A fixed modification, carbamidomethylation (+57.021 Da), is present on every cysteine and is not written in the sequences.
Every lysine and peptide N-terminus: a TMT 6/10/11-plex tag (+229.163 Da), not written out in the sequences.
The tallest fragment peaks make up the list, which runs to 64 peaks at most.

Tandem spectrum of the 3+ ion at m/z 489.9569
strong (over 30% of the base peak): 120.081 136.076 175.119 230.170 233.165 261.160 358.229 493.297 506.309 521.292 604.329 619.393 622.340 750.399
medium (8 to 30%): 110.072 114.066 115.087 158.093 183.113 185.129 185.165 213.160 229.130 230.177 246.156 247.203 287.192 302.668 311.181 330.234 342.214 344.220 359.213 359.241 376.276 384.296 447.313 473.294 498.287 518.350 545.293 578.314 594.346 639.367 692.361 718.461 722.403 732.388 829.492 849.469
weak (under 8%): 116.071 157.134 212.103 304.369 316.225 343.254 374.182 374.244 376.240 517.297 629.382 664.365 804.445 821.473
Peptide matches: {"GAYTQVIFLAR": "confident"}
PTMs: only the fixed ones
Molecular formula: C66[13C]4H111N16[15N]O17
Theoretical neutral mass: 1466.8448 Da
Precursor error: +2.7 ppm
Bonds covered: 10 of 10
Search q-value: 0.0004
Source protein: Lysosomal alpha-glucosidase (GAA, P10253)
Order taken from the database: none
Annotated peaks: 120.08: immonium F, 136.08: immonium Y, 157.13: LA-CO internal, 158.09: y1-NH3+, 175.12: y1+, 185.13: LA internal, 185.17: VI-CO internal, 213.16: VI internal, 229.13: y2-NH3+, 230.17: cleaved tag, 233.17: IF-CO internal, 246.16: y2+, 261.16: IF internal, 287.19: b1+, 330.23: a2+, 342.21: y3-NH3+, 358.23: b2+, 359.24: y3+, 374.24: IFL internal, 493.30: a3+, 506.31: y4+, 521.29: b3+, 594.35: a4+, 604.33: b4-H2O+, 619.39: y5+, 622.34: b4+, 718.46: y6+, 722.40: a5+, 732.39: b5-H2O+, 750.40: b5+, 821.47: a6+, 829.49: y7-NH3+, 849.47: b6+

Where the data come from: Source organism: Homo sapiens. Cleaved with trypsin. Spectra were acquired by HCD fragmentation; the instrument was Q Exactive HF.